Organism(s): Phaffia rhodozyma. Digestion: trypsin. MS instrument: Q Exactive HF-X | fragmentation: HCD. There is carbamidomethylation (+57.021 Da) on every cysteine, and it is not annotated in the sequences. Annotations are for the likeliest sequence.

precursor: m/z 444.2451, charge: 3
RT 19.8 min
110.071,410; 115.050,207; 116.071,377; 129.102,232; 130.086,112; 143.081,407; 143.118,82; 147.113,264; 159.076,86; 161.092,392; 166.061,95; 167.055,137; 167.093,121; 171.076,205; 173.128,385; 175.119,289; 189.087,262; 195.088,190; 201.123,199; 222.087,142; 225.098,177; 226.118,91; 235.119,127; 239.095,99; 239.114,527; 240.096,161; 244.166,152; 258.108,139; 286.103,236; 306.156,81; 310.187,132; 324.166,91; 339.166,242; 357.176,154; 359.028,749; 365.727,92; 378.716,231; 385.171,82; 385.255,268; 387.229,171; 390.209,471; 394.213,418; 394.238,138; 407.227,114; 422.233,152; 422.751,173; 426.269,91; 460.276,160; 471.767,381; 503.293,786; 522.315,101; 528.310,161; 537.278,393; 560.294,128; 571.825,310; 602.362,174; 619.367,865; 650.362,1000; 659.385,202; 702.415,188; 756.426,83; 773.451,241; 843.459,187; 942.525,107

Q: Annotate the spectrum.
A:
619.37,y5
110.07,immonium H
161.09,a2
471.77,y8 2+
571.83,y10 2+
175.12,y1
385.26,y3
189.09,b2
378.72,y6 2+
171.08,b2-H2O
843.46,y7
528.31,y9 2+
422.23,y7 2+
258.11,b3-H2O
310.19,y5 2+
942.53,y8
522.32,y4
324.17,int(VSH)
756.43,y6
306.16,int(VSH-H2O)

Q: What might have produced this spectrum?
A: STSIVSHPHPIR (prob. 0.99)

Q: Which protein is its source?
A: Uncharacterized protein (A0A0F7SLV5), residues 20 to 31.